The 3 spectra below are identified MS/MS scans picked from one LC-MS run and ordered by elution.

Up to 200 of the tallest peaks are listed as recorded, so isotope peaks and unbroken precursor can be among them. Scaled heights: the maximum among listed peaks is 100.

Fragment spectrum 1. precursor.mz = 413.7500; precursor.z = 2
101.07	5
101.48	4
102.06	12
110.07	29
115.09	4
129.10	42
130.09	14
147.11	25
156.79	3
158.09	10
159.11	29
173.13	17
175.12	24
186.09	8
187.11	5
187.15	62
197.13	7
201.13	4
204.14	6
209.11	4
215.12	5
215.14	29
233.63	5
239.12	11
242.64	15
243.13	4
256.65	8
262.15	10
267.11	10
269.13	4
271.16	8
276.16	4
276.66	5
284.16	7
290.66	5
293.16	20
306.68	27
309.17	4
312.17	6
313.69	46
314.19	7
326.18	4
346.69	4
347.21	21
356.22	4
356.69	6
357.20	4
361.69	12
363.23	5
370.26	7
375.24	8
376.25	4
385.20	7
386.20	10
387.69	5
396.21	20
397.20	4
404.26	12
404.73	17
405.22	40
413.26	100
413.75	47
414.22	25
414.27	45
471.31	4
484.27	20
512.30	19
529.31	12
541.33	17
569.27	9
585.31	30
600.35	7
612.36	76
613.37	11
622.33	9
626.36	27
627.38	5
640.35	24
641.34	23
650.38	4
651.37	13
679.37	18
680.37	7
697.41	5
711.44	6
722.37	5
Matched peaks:
175.12  y1
404.26  y3
541.33  y4
271.16  y4^2+
612.36  y5
306.68  y5^2+
363.23  y6^2+
215.14  b2
158.09  y1-NH3
197.13  b2-H2O
405.22  b4-H2O
187.15  a2
110.07  imm. H
613.37  y5 13C
Putative peptide: TIAHTKR (confidence 95%)
Elemental formula: C35H63N13O10
Calculated mass: 825.4821 Da
Error: +4.1 ppm
Explained intensity: 27%
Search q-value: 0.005
From protein: Small ribosomal subunit protein uS17 (rpsQ, A0A8S0X3J5)
Position in protein: 38-44

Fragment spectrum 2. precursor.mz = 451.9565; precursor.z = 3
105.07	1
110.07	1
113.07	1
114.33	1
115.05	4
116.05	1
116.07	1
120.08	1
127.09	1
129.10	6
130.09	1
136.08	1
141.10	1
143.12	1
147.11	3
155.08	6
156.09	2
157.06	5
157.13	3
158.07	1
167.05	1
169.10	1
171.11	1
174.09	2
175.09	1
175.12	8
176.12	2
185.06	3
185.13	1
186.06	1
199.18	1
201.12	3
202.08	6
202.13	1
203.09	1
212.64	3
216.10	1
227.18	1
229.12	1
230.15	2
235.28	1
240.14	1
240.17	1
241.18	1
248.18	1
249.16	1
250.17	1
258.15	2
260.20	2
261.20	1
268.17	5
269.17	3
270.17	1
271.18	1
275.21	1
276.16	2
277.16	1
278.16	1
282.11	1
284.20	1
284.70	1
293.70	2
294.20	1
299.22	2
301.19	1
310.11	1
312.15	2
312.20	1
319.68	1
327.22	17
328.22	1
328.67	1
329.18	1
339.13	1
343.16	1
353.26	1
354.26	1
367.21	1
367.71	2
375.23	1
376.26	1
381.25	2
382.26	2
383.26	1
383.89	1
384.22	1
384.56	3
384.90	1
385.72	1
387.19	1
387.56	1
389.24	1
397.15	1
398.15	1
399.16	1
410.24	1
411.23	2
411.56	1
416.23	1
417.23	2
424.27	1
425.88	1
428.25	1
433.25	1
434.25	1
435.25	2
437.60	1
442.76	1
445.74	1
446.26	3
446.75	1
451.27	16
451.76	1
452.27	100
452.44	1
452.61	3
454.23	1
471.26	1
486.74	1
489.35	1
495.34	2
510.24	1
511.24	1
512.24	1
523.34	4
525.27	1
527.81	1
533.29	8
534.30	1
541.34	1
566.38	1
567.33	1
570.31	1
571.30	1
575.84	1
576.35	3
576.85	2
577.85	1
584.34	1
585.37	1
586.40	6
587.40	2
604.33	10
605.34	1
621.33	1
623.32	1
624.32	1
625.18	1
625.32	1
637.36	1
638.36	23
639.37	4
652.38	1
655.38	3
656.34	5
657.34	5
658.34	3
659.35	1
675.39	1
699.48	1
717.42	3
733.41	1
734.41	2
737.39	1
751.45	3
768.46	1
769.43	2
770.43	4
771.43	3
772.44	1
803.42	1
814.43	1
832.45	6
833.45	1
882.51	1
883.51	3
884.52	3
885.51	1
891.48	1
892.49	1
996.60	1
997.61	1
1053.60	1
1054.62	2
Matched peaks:
147.11  y1
275.21  y2
376.26  y3
489.35  y4
586.40  y5
293.70  y5^2+
699.48  y6
585.37  y10^2+
185.13  b2
428.25  b4
541.34  b5
655.38  b6
768.46  b7
129.10  y1-H2O
130.09  y1-NH3
284.70  y5-H2O^2+
410.24  b4-H2O
411.23  b4-NH3
319.68  b6-NH3^2+
157.13  a2
294.20  y5^2+ 13C
Putative peptide: ALKDLNLPLTKK (confidence 90%)
Elemental formula: C62H112N16O17
Calculated mass: 1352.8391 Da
Error: +6.3 ppm
Explained intensity: 8%
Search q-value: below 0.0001
From protein: Beta-Ala-Xaa dipeptidase (DEACI_2857, A0A8S0WPU6)
Position in protein: 128-139
Likely interfering peptide: RAVPVDLASGIEK [z=3] - y2 276.16, b3 327.22, y3 389.24, b4 424.27, b5 523.34, y5 533.29, y6 604.33, b6 638.36, y7 717.42, b7 751.45, y8 832.45

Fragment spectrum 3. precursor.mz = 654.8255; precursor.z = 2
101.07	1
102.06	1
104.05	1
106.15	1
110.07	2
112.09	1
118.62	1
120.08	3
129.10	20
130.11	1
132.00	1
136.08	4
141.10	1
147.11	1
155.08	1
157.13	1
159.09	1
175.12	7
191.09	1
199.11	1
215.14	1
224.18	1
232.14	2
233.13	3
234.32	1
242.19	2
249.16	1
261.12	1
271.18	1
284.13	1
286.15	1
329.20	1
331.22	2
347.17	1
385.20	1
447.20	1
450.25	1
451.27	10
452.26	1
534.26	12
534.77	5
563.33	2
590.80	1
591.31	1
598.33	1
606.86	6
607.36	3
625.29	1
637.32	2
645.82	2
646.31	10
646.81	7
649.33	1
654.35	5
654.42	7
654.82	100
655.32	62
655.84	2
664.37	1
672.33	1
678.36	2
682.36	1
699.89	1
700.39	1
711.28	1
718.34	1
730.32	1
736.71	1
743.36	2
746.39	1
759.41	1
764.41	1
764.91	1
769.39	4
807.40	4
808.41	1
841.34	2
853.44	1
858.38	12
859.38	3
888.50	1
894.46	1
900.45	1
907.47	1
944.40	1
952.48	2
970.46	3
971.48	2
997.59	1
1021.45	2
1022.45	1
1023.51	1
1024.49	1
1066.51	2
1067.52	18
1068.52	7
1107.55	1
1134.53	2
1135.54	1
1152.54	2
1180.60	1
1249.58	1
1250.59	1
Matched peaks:
175.12  y1
451.27  y3
637.32  y5
894.46  y7
1023.51  y8
1152.54  y9
286.15  b2
743.36  b6
858.38  b7
1021.45  b8
1134.53  b9
271.18  y2-NH3
841.34  b7-NH3
645.82  parent-H2O^2+
646.31  parent-NH3^2+
654.82  parent^2+
102.06  imm. E
112.09  imm. R-NH3
136.08  imm. Y
159.09  imm. W
646.81  parent-NH3^2+ 13C
655.32  parent^2+ 13C
859.38  b7 13C
1022.45  b8 13C
1135.54  b9 13C
Putative peptide: REEAWADYLR (confidence 99%)
Elemental formula: C58H85N17O18
Calculated mass: 1307.6258 Da
Error: +8.1 ppm
Explained intensity: 58%
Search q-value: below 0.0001
From protein: Oligoendopeptidase F (DEACI_1068, A0A8S0Y288)
Position in protein: 508-517

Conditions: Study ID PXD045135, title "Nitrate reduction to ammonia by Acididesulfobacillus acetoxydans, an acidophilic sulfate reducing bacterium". Source organism: Acididesulfobacillus acetoxydans. The sample was digested using trypsin. Instrument: Orbitrap Exploris 480 (fragmentation by HCD).